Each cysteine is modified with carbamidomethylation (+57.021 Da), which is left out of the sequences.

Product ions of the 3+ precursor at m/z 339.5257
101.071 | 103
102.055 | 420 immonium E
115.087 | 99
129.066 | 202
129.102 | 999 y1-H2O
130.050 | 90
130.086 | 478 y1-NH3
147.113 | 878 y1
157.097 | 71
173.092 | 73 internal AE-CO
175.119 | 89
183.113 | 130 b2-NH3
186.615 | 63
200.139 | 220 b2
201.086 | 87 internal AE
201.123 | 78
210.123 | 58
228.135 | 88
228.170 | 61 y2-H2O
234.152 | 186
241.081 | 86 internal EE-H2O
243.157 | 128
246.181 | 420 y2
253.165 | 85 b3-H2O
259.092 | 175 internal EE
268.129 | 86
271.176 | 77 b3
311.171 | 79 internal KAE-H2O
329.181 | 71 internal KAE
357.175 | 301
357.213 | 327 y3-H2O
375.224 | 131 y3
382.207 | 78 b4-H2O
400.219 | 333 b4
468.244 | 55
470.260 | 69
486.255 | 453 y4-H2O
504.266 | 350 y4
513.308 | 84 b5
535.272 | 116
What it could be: {"AKAEIEEVK": 0.99}
Error: +0.3 ppm | Share of listed intensity explained: 76% | Protein: Uncharacterized protein (AXG93_531s1140, A0A176VQR3) | Protein's organism: Marchantia polymorpha | Observed mass: 1015.555 Da | Order taken from the database: A1-K2

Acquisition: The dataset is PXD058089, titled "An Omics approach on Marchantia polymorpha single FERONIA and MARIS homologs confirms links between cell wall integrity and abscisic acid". The sample under study is from Marchantia polymorpha. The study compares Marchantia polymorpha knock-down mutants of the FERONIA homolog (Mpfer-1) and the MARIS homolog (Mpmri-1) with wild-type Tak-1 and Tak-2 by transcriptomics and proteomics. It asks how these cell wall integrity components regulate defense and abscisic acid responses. Sample details: run type: fraction series; material: thallus with rhizoids; pooled conditions: Tak-1, Tak-2, Mpfer-1, Mpmri-1; extract: strong cation exchange fractionation; fraction: SCX fraction 7. The digest was prepared with trypsin. The fragmentation method was HCD, and the measurements were made on Q Exactive Plus.